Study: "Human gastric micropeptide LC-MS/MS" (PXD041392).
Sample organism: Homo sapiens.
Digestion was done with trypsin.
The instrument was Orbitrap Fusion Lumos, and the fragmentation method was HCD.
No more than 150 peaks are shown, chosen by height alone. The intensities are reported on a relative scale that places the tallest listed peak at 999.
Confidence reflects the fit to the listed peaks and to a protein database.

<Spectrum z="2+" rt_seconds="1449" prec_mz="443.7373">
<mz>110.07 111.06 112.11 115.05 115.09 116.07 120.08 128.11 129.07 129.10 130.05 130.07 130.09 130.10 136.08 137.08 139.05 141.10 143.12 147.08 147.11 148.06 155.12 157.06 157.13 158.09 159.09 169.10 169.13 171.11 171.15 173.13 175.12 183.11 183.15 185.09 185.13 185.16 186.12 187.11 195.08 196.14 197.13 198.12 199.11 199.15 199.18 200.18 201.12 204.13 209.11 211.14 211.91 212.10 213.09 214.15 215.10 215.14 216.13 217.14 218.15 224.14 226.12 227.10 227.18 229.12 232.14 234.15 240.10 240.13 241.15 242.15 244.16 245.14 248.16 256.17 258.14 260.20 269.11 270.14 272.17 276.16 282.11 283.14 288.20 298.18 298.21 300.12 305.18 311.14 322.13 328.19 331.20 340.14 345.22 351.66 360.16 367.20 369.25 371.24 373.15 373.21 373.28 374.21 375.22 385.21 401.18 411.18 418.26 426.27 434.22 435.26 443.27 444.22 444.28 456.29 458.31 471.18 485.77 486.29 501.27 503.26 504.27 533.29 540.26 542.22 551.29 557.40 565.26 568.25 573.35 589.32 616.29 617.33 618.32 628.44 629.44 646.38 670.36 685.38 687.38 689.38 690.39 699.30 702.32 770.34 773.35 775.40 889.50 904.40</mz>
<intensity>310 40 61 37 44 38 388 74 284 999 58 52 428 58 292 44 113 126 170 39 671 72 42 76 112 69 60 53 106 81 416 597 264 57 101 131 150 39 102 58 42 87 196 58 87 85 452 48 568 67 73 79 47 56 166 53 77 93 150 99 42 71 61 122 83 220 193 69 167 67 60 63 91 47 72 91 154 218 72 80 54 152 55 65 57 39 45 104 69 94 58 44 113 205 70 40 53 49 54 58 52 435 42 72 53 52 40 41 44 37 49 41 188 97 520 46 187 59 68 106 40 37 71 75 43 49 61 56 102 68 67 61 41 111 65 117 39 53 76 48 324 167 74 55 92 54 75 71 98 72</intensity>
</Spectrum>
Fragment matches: 147.11 (y1) | 276.16 (y2) | 373.21 (y3) | 486.29 (y4) | 617.33 (y5) | 157.06 (b2) | 270.14 (b3) | 401.18 (b4) | 129.10 (y1-18) | 130.09 (y1-17) | 258.14 (y2-18) | 139.05 (b2-18) | 129.07 (a2) | 242.15 (a3) | 374.21 (y3 isotope)
Top candidate: [Acetyl]-GGIMLPEK
Probability correct: 85%
Mods: acetylation on the N-terminus | Formula: C39H67N9O12S | Error: -3.3 ppm | Share of listed intensity explained: 21% | Bond coverage: 6 of 7 | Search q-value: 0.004 | Neutral mass: 885.460 Da | Stretches of unproven order: G1-G2